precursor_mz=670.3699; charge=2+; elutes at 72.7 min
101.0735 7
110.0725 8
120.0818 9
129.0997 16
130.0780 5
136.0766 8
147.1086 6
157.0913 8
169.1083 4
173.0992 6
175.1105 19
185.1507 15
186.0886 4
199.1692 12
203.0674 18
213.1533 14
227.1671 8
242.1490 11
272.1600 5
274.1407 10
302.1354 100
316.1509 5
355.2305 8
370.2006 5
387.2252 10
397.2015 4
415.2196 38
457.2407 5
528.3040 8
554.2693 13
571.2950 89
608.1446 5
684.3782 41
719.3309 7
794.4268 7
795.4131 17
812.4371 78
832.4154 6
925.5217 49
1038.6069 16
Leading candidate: SDVLIQLPNGQR
Confidence in the match: very high
Not ruled out: none
Modified residues: none
Elemental formula: C57H98N18O19
Theoretical neutral mass: 1338.7256 Da
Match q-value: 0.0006
Observed mass: 1338.725 Da
Order taken from the database: S1-D2, P8-R12
Peak assignments: internal GQ = 186.0886; b2 = 203.0674; internal IQ = 242.1490; a3 = 274.1407; b3 = 302.1354; a4 = 387.2252; b4 = 415.2196; b5 = 528.3040; y5-NH3 = 554.2693; y5 = 571.2950; y6 = 684.3782; y7-NH3 = 795.4131; y7 = 812.4371; y8 = 925.5217; y9 = 1038.6069

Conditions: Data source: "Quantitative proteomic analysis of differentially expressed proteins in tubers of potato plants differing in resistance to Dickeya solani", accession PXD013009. Material from Solanum tuberosum was analysed. Conditions of this sample: material: tuber tissue. The sample was digested using trypsin. Acquisition instrument: Q Exactive.